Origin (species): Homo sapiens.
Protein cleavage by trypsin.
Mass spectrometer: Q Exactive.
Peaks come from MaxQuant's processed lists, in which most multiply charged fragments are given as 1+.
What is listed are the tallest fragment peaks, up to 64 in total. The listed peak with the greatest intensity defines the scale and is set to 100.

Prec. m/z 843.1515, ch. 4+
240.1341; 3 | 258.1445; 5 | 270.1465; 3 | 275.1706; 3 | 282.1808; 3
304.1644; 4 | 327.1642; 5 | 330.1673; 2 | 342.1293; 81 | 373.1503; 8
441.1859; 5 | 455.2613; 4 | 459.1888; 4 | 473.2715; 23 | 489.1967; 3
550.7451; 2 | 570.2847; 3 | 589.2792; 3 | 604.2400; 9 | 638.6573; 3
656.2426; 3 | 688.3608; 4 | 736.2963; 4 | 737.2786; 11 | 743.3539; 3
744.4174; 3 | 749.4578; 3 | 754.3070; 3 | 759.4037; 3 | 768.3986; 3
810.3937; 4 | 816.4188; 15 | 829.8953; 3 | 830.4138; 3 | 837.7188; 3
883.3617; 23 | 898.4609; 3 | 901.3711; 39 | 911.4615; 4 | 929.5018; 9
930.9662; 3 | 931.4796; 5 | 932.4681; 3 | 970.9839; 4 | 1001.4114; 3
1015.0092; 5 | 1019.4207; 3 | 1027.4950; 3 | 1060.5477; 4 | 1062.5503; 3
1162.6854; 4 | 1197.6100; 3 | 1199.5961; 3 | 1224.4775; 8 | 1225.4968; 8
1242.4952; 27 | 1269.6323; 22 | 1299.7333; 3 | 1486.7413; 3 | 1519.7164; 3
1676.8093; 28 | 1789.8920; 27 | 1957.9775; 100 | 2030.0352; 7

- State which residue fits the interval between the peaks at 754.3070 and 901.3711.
  Spacing 147.0641 -> phenylalanine (F), residue mass 147.0684.

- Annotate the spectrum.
  275.17 -> y(2)+ | 473.27 -> y(4)+ | 688.36 -> y(6)+ | 759.40 -> y(7)+ | 816.42 -> y(8)+ | 929.50 -> y(9)+ | 1060.55 -> y(10)+ | 1197.61 -> y(11)+ | 810.39 -> y(15)++ | 1676.81 -> y(16)+ | 1789.89 -> y(17)+ | 930.97 -> y(18)++ | 1957.98 -> y(19)+ | 1015.01 -> y(20)++ | 754.31 -> b(6)+ | 901.37 -> b(7)+ | 1242.50 -> b(10)+ | 258.14 -> y(2)-NH3+ | 455.26 -> y(4)-H2O+ | 570.28 -> y(5)-NH3+ | 829.90 -> y(16)-H2O++ | 970.98 -> y(19)-NH3++ | 459.19 -> b(4)-NH3+ | 736.30 -> b(6)-H2O+ | 737.28 -> b(6)-NH3+ | 883.36 -> b(7)-H2O+ | 1224.48 -> b(10)-H2O+ | 240.13 -> int APA | 282.18 -> int PAL | 327.16 -> int PTQ | 342.13 -> int PED | 489.20 -> int DFPE

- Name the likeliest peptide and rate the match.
  QPYSYDFPEDVAPALGTSFSHMLGATNPTQK
Chance of being right: 99%

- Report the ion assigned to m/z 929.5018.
  mz=929.5018; ion=y(9)+; description=the last 9 residues (LGATNPTQK), charge 1+